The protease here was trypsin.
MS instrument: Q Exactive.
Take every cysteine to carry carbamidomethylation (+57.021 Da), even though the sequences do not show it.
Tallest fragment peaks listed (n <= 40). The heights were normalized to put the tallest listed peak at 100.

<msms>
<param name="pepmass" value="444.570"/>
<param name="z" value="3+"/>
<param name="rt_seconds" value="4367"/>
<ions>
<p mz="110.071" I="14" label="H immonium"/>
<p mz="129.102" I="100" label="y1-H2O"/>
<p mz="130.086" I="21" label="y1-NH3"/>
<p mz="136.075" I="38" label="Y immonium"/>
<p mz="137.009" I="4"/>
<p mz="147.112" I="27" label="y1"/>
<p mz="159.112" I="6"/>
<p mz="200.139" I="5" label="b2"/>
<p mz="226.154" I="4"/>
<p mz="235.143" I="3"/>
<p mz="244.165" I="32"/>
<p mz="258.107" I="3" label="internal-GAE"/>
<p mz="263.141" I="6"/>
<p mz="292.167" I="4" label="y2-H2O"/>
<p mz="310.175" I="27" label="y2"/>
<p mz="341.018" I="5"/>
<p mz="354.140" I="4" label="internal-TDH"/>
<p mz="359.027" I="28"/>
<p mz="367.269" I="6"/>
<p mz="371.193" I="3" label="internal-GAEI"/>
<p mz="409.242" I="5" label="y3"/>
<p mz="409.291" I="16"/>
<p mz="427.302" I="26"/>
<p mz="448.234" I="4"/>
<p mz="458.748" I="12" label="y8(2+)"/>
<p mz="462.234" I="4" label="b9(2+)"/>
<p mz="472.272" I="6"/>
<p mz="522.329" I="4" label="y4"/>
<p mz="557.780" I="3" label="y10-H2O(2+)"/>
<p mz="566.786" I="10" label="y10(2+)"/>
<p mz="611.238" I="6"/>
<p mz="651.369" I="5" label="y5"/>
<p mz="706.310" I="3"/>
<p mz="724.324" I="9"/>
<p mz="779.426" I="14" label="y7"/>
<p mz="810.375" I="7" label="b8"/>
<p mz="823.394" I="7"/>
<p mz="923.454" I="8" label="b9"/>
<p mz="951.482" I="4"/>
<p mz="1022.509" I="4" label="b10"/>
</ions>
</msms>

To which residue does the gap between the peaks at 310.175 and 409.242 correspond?
The distance between the peaks is 99.067, which fits the residue mass of valine (V), 99.068.

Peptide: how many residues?
12 residues long.

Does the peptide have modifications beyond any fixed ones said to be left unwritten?
Modifications to report: none.

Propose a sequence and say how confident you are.
AKTDHGAEIVYK [99%]